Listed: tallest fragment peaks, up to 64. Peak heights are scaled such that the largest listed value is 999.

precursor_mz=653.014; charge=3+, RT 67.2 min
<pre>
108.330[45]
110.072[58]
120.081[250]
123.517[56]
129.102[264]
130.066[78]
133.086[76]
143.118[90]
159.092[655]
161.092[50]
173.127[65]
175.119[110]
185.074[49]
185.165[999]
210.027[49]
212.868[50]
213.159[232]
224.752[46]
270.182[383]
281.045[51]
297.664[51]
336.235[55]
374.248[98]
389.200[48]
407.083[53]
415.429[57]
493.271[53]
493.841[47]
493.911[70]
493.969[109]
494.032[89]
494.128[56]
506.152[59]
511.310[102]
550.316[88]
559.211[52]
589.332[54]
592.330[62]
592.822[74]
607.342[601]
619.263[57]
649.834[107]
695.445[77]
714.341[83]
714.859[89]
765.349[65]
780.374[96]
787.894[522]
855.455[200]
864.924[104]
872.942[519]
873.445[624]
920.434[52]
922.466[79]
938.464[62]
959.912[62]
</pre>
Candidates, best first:
#1 LVGLFEDTNLC(+57.02)AIHAKR (0.99)
Formula: C86H141N25O25S | Theoretical neutral mass: 1956.0251 Da | Bonds covered: 10 of 16 | Measured neutral mass: 1956.020 Da
Annotated peaks: Imm-H (110.072), Imm-F (120.081), y(1) (175.119), a(2) (185.165), b(2) (213.159), b(3) (270.182), y(3) (374.248), y(4) (511.310), y(10)++ (592.330), y(11)++ (649.834), y(13)++ (787.894), y(7) (855.455), y(15)++ (872.942), y(15)++ isotope (873.445), y(16)++ (922.466)

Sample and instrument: Species sampled: Homo sapiens. The study asks which proteins released by acute myeloid leukemia blasts, either as soluble secreted factors or in extracellular vesicles such as exosomes, might mediate apoptosis resistance as measured by the Anti-Apoptotic Index. This part holds 10 runs in two series (A and B, five each). Conditions of this sample: clinical group: acute myeloid leukemia; method: Q Exactive LC-MS/MS. Ions fragmented via HCD.